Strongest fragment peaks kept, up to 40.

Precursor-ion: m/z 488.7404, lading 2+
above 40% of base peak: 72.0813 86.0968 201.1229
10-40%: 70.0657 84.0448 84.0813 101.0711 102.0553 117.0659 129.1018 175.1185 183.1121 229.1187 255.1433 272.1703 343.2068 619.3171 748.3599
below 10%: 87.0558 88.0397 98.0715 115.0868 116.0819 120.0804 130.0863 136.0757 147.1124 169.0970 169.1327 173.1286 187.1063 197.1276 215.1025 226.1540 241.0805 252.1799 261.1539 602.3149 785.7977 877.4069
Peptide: VEEEFAPR - 0.99
PTMs: none
Chemical formula: C43H65N11O15
Theoretical neutral mass: 975.4662 Da
Intensity explained: 60%
Order not shown by the fragments: E4-F5
What each peak is: 70.07 is immonium P | 72.08 is immonium V | 84.04 is immonium E-H2O | 102.06 is immonium E | 120.08 is immonium F | 169.10 is internal AP | 175.12 is y1 | 201.12 is a2 | 229.12 is b2 | 255.14 is y2-NH3 | 272.17 is y2 | 343.21 is y3 | 619.32 is y5 | 748.36 is y6 | 877.41 is y7

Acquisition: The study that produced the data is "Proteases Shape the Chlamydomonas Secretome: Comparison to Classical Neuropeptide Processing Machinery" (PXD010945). The sample was prepared from Chlamydomonas reinhardtii. The proteins had been digested by trypsin. Run on Orbitrap Fusion.